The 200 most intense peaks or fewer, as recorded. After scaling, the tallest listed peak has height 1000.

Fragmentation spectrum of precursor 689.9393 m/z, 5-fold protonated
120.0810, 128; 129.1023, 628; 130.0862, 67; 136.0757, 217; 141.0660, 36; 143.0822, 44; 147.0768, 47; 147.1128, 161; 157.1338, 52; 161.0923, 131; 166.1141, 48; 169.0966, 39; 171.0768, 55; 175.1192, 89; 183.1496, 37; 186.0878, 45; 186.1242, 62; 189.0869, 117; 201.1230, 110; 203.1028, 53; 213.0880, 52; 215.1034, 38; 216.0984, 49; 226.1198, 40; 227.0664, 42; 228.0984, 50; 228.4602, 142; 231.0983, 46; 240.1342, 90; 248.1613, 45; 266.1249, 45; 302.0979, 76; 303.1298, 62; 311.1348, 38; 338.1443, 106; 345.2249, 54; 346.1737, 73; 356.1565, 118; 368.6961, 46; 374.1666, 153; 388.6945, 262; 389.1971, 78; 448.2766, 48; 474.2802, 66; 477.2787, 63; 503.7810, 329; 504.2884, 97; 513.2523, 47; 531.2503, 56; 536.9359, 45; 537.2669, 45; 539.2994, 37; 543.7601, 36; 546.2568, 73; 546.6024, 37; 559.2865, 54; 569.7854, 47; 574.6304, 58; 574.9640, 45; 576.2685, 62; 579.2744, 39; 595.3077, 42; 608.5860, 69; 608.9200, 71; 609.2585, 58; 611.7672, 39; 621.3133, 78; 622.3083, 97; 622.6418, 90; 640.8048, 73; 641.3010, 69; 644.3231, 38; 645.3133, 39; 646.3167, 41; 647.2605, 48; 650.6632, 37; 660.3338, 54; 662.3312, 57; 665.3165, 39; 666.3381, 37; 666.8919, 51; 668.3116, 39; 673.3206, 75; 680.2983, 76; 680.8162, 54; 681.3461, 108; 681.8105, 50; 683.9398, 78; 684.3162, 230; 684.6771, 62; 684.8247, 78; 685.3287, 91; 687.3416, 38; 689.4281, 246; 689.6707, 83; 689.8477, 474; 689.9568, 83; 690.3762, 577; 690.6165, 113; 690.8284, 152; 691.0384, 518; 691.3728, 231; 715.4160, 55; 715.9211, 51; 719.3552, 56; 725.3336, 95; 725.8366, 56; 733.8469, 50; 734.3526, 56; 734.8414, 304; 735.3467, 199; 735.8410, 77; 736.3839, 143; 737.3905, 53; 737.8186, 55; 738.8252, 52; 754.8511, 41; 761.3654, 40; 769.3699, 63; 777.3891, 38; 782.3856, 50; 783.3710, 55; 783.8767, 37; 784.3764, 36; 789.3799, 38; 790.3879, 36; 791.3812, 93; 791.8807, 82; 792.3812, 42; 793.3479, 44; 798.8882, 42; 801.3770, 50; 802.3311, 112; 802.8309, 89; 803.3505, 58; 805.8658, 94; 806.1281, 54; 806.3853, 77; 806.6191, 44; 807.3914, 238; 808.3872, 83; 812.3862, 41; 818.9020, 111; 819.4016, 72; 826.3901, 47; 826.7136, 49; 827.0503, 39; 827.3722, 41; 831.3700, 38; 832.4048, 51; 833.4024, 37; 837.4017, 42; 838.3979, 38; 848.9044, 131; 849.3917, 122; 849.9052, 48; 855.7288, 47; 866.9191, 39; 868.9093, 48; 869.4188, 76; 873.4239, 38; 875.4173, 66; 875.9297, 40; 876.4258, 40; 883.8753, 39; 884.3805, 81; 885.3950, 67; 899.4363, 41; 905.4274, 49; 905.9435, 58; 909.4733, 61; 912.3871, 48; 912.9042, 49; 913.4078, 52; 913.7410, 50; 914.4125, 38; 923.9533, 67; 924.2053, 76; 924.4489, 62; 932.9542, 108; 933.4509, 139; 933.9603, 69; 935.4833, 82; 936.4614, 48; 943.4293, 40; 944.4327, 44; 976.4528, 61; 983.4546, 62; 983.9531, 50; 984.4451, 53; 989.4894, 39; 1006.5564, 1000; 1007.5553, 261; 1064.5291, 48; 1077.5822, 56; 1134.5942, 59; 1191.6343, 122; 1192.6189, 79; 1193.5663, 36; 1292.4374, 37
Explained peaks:
ion	m/z
imm. F	120.0810
y1-H2O+	129.1023
y1-NH3+	130.0862
y1+	147.1128
b5++	266.1249
int EGD	302.0979
b5+	531.2503
int PDVSF	546.2568
y5+	595.3077
b17+++	622.3083
b17+++ 13C	622.6418
y11++	640.8048
y11++ 13C	641.3010
b6+	644.3231
y12++	684.3162
b13-NH3++	725.3336
b13-NH3++ 13C	725.8366
b13++	733.8469
b13++ 13C	734.3526
y13++	734.8414
y13++ 13C	735.3467
y14-H2O++	782.3856
b14++	783.3710
b14++ 13C	783.8767
b14++ 13C2	784.3764
y7-H2O+	789.3799
y7-H2O+ 13C	790.3879
y14++	791.3812
y14++ 13C	791.8807
y14++ 13C2	792.3812
y7+	807.3914
b8-NH3+	812.3862
b15++	818.9020
b15++ 13C	819.4016
y15++	848.9044
b16-NH3++	866.9191
y16++	905.4274
b17-H2O++	923.9533
b17-H2O++ 13C	924.4489
b17++	932.9542
b17++ 13C	933.4509
b17++ 13C2	933.9603
y8+	935.4833
b9+	944.4327
b18++	989.4894
y9+	1064.5291
y10+	1193.5663
Candidate: KTEGDLQGDHQKEVALDITSSEEKPDVSFDK, probable
Chemical formula: C146H233N39O57
Intensity explained: 26%
Bonds covered: 17 of 30
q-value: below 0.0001
Taxon: Homo sapiens
Measured neutral mass: 3444.660 Da
Looks chimeric with: STGGAPTFNVTVTK/2 at m/z 690.36, with b2+ 189.0869, y2+ 248.1613, b4+ 303.1298, b5+ 374.1666, y4+ 448.2766, y9+ 1006.5564, y12+ 1191.6343

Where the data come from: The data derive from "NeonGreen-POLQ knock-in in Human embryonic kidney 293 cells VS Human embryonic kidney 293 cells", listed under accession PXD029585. Sample: Homo sapiens. The sample: strain: HEK-293T; material: nuclear extract; extract: mNeonGreen-Trap immunoprecipitation. Enzymatic digestion was performed using trypsin. Peptides were fragmented with HCD and the spectra were recorded on Orbitrap Exploris 480.